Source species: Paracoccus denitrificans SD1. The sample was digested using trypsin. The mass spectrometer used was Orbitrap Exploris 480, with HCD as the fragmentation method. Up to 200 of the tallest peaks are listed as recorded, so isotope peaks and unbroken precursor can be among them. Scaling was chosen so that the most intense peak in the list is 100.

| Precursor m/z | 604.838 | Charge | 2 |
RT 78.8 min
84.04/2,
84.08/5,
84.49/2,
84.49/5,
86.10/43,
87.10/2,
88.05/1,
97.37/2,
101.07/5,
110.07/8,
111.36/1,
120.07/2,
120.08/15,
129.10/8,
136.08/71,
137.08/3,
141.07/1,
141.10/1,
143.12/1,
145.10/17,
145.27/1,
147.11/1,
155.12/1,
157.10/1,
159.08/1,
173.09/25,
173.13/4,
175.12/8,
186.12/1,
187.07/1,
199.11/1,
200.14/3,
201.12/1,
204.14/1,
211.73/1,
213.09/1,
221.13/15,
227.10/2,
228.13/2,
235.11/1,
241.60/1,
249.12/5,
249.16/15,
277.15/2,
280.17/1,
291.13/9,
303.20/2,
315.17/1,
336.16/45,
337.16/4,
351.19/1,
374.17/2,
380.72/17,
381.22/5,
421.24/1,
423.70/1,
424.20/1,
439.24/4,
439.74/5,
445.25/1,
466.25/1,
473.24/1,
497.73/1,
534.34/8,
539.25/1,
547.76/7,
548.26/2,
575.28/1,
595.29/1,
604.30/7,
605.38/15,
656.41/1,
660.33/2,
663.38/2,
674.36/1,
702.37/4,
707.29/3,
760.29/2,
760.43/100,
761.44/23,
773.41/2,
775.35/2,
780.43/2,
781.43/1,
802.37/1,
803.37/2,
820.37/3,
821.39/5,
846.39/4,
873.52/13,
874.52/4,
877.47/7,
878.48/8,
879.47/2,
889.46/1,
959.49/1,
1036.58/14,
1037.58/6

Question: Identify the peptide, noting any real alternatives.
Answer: TAYIPEFVLR
How sure: firm

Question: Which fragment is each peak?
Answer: imm. E-18 at 84.04, imm. L/I at 86.10, imm. L/I 13C at 87.10, imm. F at 120.08, imm. Y at 136.08, imm. Y 13C at 137.08, a2 at 145.10, b2 at 173.09, y1 at 175.12, int. PE-28 at 199.11, int. PE at 227.10, int. AY at 235.11, int. YI-28 at 249.16, int. YI at 277.15, b3 at 336.16, b3 13C at 337.16, int. PEF at 374.17, y6^2+ at 380.72, y6^2+ 13C at 381.22, int. AYIP at 445.25, int. PEFV at 473.24, y4 at 534.34, y5 at 663.38, y6 at 760.43, y6 13C at 761.44, y7 at 873.52, y7 13C at 874.52, y8 at 1036.58, y8 13C at 1037.58

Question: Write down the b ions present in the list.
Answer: b2 and b3.

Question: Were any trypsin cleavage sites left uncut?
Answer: No.

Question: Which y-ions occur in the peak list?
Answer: y1, y4, y5, y6, y7 and y8.